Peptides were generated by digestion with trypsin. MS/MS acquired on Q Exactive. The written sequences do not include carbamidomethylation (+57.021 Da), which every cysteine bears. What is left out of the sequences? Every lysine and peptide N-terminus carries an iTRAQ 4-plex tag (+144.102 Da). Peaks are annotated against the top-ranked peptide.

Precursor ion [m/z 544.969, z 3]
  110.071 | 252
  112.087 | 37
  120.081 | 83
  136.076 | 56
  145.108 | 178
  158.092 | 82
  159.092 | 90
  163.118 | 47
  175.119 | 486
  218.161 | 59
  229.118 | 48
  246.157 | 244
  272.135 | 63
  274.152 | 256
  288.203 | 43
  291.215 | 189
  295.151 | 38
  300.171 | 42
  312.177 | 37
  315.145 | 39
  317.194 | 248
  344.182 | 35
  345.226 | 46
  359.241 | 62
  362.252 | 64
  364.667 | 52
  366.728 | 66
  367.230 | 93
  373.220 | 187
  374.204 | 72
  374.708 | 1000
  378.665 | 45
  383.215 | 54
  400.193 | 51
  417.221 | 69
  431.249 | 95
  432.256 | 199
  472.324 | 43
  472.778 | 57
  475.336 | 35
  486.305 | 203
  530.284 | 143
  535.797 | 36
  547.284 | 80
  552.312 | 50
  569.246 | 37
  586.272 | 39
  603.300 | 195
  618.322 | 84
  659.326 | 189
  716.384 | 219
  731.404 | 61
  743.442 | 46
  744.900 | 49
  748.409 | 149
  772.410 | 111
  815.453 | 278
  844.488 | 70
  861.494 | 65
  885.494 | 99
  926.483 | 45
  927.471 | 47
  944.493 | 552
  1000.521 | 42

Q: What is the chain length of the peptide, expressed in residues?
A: Its length is 11 residues.

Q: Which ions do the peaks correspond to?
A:
* 175.119 = y1
* 312.177 = y2
* 383.215 = y3
* 530.284 = y4
* 659.326 = y5
* 772.410 = y6
* 885.494 = y7
* 1000.521 = y8
* 246.157 = b1
* 317.194 = b3++
* 748.409 = b4
* 374.708 = b4++
* 861.494 = b5
* 431.249 = b5++
* 552.312 = b7++
* 158.092 = y1-NH3
* 295.151 = y2-NH3
* 218.161 = a1
* 229.118 = internal DI
* 110.071 = imm. H
* 112.087 = imm. R-NH3
* 120.081 = imm. F
* 145.108 = cleaved tag

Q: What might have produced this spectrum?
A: TKDDIIEFAHR, 99%

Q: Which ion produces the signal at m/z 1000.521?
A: That's y8 at m/z 1000.521, in other words the last 8 residues (DIIEFAHR), charge 1+.

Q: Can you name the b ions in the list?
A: b1, b3, b4, b5 and b7.

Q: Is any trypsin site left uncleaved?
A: Total missed: 1 (after K2).